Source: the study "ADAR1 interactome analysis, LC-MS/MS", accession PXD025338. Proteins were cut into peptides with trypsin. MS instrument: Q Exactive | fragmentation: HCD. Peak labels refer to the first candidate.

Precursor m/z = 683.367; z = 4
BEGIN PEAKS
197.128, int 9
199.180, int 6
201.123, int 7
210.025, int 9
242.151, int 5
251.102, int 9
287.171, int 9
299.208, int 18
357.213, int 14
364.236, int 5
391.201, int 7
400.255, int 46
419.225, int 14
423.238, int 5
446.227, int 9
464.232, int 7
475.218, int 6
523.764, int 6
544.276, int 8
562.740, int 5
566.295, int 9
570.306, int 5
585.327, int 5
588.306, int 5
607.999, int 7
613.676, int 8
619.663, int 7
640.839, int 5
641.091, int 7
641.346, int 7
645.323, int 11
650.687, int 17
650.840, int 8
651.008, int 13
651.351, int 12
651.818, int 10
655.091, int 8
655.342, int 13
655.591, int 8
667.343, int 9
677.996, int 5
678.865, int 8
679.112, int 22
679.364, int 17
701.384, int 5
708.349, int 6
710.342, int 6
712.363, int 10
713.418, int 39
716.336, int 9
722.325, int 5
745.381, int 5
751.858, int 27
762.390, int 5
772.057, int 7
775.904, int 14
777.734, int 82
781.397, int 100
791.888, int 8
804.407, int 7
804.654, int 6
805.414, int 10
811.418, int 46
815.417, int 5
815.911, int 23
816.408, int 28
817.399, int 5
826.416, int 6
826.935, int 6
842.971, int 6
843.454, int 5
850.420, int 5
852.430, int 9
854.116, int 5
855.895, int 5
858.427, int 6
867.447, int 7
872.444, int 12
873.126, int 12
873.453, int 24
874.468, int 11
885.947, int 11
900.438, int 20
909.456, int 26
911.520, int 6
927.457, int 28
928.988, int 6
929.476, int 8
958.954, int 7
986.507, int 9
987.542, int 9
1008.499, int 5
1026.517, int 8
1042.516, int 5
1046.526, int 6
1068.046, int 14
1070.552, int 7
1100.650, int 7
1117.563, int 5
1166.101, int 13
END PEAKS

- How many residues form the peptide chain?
  The peptide is 24 residues long.

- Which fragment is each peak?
  423.238: y3, 570.306: y4, 781.397: y6, 391.201: y6^2, 909.456: y7, 1046.526: y8, 523.764: y8^2, 1117.563: y9, 651.818: y11^2, 716.336: y12^2, 751.858: y13^2, 815.911: y14^2, 544.276: y14^3, 872.444: y15^2, 928.988: y16^2, 619.663: y16^3, 986.507: y17^2, 1068.046: y18^2, 712.363: y18^3, 745.381: y19^3, 1166.101: y20^2, 777.734: y20^3, 811.418: y21^3, 854.116: y22^3, 640.839: y22^4, 873.126: y23^3, 655.091: y23^4, 299.208: b3, 400.255: b4, 874.468: b8, 987.542: b9, 1100.650: b10, 842.971: b16^2, 607.999: b17^3, 650.687: b18^3, 446.227: y7-18^2, 678.865: p-18^4, 679.112: p-17^4, 197.128: int PV, 287.171: int GKT, 475.218: int PVYD, 588.306: int PVYDL, 701.384: int PVYDLL, 641.091: y22^4 M+1, 641.346: y22^4 M+2, 655.342: y23^4 M+1, 655.591: y23^4 M+2, 679.364: p-17^4 M+1, 816.408: y14^2 M+1, 873.453: y23^3 M+1

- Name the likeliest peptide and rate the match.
  IGKTPVYDLLKAEGQAHQPNFTFR - near certain